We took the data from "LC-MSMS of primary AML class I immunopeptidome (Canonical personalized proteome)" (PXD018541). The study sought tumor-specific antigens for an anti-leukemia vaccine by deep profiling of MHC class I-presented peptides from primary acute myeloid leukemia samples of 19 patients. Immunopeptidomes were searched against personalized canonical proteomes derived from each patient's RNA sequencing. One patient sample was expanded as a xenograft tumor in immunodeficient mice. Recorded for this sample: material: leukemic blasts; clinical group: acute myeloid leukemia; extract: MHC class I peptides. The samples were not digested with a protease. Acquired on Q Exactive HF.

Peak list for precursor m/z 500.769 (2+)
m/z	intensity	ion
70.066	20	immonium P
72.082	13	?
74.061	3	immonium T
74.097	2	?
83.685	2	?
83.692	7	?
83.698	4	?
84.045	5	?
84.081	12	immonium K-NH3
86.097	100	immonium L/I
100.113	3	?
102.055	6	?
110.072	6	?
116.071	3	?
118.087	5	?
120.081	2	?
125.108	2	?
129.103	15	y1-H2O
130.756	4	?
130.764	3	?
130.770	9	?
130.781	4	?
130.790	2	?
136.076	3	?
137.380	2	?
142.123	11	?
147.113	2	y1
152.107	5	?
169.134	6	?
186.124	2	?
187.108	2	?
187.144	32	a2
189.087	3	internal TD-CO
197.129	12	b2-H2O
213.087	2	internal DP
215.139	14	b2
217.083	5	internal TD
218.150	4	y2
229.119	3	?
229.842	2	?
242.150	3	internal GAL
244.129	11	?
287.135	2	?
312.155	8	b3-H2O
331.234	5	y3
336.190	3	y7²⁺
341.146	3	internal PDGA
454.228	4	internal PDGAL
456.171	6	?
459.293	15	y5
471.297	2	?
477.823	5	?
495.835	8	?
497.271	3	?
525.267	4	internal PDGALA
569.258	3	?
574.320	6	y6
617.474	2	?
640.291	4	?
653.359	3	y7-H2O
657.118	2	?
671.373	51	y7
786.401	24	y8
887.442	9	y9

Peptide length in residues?
It has 10 residues.

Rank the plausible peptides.
LTDPDGALAK (firm, 99%)

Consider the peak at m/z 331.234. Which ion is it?
m/z: 331.234 | Ion: y3 | Description: the last 3 residues (LAK), charge 1+

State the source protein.
Dynactin subunit 2 (DCTN2, Q13561), residues 166 to 175.